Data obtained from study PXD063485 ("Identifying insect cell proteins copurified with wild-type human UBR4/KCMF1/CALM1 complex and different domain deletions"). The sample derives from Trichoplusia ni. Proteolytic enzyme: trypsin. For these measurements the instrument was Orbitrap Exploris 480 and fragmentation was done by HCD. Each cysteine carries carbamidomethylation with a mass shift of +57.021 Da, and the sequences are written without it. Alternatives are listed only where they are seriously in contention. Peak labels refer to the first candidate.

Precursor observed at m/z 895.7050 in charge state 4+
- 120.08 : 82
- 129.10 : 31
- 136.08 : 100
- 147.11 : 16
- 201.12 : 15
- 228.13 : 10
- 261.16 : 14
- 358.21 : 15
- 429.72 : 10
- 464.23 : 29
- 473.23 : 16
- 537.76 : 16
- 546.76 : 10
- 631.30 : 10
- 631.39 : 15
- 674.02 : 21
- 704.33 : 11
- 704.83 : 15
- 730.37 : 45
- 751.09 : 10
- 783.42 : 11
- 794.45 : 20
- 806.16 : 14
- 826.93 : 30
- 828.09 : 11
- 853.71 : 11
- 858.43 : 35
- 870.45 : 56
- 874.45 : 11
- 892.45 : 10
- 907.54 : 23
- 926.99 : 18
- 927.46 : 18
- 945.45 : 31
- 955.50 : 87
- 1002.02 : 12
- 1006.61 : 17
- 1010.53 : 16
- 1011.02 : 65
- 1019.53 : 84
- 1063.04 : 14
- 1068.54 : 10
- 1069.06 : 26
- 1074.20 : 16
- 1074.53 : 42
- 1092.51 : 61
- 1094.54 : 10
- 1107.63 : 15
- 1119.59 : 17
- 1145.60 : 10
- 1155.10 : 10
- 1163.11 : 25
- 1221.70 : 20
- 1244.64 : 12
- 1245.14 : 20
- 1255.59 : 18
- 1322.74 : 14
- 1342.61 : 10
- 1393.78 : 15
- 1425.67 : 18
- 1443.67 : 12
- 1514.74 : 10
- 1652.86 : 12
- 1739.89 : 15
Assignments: 147.11 = y1 +K | 261.16 = y2 +N | 631.39 = y5 +RTL | 794.45 = y6 +Y | 907.54 = y7 +L | 1006.61 = y8 +V | 1221.70 = y10 +SQ | 1322.74 = y11 +T | 1393.78 = y12 +A | 783.42 = y14++ +GD | 1652.86 = y15 +S | 826.93 = y15++ | 1739.89 = y16 +S | 870.45 = y16++ | 926.99 = y17++ +L | 955.50 = y18++ +G | 1019.53 = y19++ +Q | 1069.06 = y20++ +V | 1119.59 = y21++ +T | 1163.11 = y22++ +S | 1244.64 = y23++ +Y | 631.30 = b5 | 730.37 = b6 +V | 858.43 = b7 +Q | 429.72 = b7++ | 945.45 = b8 +S | 473.23 = b8++ | 1092.51 = b9 +F | 546.76 = b9++ | 1255.59 = b10 +Y | 1342.61 = b11 +S | 1443.67 = b12 +T | 129.10 = y1-H2O | 1010.53 = y19-H2O++ | 1011.02 = y19-NH3++ | 927.46 = b8-H2O | 464.23 = b8-H2O++ | 537.76 = b9-H2O++ | 1425.67 = b12-H2O | 201.12 = int. TV | 228.13 = int. VQ | 120.08 = F immonium | 136.08 = Y immonium | 1245.14 = y23++ 13C
Proposed peptide: NRLCSVQSFYSTVQGLSSGDATSQVLYRTLNK (98%)
PTMs: only the fixed ones
Formula: C153H247N45O52S
Calculated mass: 3578.7787 Da
Error: +3.4 ppm
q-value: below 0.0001
Protein's organism: Trichoplusia ni